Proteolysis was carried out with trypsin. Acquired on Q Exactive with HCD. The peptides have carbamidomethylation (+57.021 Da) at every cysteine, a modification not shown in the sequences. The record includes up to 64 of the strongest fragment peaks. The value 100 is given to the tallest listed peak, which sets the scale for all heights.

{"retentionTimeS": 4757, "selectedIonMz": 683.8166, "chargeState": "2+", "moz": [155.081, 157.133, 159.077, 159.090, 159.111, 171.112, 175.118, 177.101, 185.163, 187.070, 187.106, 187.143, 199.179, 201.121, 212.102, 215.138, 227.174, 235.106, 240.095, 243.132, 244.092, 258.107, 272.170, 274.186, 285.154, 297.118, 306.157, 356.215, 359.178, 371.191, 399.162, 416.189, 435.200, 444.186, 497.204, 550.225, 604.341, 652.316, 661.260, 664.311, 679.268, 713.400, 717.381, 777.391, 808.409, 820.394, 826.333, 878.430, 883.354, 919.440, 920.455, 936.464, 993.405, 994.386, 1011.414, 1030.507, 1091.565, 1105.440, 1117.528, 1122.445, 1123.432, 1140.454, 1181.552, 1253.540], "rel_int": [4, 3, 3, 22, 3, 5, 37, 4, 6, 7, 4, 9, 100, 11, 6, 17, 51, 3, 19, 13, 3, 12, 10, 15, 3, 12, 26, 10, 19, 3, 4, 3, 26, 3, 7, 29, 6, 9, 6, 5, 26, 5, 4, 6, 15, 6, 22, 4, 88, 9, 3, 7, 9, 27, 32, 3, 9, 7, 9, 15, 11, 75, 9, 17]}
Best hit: ILEQGFEDEMR, probability 99%
Chemical formula: C58H91N15O21S
Monoisotopic mass: 1365.6235 Da
Matched intensity: 71%
Bonds covered: 10 of 10
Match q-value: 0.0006
Precursor neutral mass: 1365.619 Da
Fragment matches: a2 (199.179) | y7 (883.354) | y9 (1140.454) | b2 (227.174) | y1 (175.118) | y8 (1011.414) | y4 (550.225) | y8-NH3 (994.386) | y2 (306.157) | y5 (679.268) | y3 (435.200) | y6 (826.333) | int(EQ-H2O) (240.095) | y10 (1253.540) | int(LE-CO) (215.138) | y9-H2O (1122.445) | int(LE) (243.132) | int(EQ) (258.107) | y9-NH3 (1123.432) | b3 (356.215) | y8-H2O (993.405) | y8-H2O²⁺ (497.204) | y5-H2O (661.260) | int(LEQ) (371.191)